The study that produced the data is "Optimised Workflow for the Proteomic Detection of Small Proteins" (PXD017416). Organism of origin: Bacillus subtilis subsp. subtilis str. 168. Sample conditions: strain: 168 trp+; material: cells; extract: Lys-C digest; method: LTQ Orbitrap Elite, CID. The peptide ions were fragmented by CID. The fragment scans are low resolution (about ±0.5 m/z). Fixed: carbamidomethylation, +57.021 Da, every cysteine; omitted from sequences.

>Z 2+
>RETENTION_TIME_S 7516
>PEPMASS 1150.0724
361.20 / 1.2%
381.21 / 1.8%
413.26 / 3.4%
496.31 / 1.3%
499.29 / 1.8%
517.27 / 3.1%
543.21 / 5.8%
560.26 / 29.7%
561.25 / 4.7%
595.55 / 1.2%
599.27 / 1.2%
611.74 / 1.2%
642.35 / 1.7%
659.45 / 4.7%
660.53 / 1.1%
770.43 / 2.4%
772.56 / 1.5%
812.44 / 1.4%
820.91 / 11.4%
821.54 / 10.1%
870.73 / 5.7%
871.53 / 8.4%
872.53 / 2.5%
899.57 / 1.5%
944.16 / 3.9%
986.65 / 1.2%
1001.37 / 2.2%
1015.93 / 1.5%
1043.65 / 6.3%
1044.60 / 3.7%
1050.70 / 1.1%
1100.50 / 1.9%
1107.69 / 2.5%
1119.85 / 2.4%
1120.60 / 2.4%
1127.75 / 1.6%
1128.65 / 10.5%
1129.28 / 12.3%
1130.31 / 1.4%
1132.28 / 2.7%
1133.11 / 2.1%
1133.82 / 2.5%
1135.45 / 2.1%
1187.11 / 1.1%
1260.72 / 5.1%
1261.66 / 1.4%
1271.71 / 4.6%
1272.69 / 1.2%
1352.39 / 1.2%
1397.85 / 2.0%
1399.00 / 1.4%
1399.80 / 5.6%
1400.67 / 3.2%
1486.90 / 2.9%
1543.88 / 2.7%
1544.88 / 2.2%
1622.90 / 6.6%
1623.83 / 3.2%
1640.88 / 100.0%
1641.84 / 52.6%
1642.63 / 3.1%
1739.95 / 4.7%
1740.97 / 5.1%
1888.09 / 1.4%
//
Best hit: [Carbamyl]-GVVNFVPGSGAEVGDYLVDHPK
Estimated confidence: 80%
Alternatives: none of these [20%]
Ions assigned: 413.26 (b4+), 496.31 (y4+), 543.21 (b5-NH3+), 560.26 (b5+), 561.25 (b5+ isotope), 659.45 (b6+), 660.53 (b6+ isotope), 820.91 (y16++), 870.73 (y17++), 871.53 (y7+), 944.16 (y18++), 986.65 (y8+), 1043.65 (y9+), 1044.60 (y9+ isotope), 1271.71 (y11+), 1272.69 (y11+ isotope), 1399.80 (y13+), 1400.67 (y13+ isotope), 1486.90 (y14+), 1543.88 (y15+), 1544.88 (y15+ isotope), 1622.90 (y16-H2O+), 1640.88 (y16+), 1641.84 (y16+ isotope), 1739.95 (y17+), 1740.97 (y17+ isotope)